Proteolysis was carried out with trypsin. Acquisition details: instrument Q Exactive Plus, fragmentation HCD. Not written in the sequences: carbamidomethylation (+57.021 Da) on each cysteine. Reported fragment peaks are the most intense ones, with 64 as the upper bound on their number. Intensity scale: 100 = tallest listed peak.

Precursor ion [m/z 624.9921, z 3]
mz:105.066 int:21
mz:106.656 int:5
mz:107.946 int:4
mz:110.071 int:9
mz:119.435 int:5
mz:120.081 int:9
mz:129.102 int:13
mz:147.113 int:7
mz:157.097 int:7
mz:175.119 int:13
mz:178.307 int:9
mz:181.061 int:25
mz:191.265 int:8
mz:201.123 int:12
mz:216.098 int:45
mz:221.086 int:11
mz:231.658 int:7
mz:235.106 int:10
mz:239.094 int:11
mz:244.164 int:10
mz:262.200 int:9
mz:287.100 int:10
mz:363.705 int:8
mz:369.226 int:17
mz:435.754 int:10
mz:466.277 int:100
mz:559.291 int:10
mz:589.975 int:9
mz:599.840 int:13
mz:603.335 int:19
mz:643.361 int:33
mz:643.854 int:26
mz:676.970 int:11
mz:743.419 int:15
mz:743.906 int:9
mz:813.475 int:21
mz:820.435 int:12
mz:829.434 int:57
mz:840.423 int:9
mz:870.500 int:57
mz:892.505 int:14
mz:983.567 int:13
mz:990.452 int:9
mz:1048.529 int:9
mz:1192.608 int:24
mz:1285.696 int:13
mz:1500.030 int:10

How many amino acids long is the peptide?
Residue count: 18.

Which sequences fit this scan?
SQGDSISSQLGPIHPPPR
Conf.: 99%

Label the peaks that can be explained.
  466.277 y4
  829.434 y16++
  870.500 y8
  216.098 b2
  643.361 y12++
  813.475 y7
  603.335 y5
  369.226 y3
  743.419 y14++
  983.567 y9
  175.119 y1
  599.840 y11++
  1285.696 y12
  820.435 y16-H2O++
  201.123 internal SI
  435.754 y8++
  110.071 Imm-H

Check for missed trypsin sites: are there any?
None.

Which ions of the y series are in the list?
y1, y3, y4, y5, y7, y8, y9, y11, y12, y14 and y16.

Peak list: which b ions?
b2.

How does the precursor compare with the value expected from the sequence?
Calculated m/z 624.9903 implies an error of +2.9 ppm.